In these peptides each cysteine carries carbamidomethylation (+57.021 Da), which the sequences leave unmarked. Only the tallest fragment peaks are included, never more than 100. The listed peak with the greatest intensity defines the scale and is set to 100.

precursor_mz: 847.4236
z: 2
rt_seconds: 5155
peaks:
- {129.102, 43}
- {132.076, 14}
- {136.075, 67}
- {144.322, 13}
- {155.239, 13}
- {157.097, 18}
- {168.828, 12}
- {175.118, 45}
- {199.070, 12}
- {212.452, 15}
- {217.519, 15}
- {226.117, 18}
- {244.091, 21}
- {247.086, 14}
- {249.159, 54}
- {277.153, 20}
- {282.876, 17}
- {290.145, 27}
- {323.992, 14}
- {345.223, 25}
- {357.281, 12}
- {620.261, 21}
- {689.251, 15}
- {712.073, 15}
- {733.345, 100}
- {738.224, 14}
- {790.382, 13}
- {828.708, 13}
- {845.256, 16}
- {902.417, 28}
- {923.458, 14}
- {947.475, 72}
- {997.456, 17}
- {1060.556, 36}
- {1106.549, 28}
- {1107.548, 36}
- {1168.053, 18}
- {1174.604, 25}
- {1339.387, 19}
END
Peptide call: YINENLTIGTDDLGR
Match confidence: 99%
Modifications: none
Share of listed intensity explained: 47%
Backbone bonds with an ion: 7 of 14
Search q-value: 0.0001
Organism: Sparus aurata
Observed mass: 1692.833 Da
Marked peaks:
175.118	y1
345.223	y3
733.345	y7
947.475	y9
1060.556	y10
1174.604	y11
277.153	b2
249.159	a2
244.091	internal NE
136.075	imm(Y)

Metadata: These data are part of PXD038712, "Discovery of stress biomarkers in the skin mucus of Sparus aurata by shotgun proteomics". Source organism: Sparus aurata. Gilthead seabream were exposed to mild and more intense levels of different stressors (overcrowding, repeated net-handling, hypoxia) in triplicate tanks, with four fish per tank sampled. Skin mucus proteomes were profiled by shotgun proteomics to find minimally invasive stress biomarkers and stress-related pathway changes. Recorded for this sample: material: skin mucus; treatment: hypoxia. Proteins were digested with trypsin. For these measurements the instrument was Q Exactive.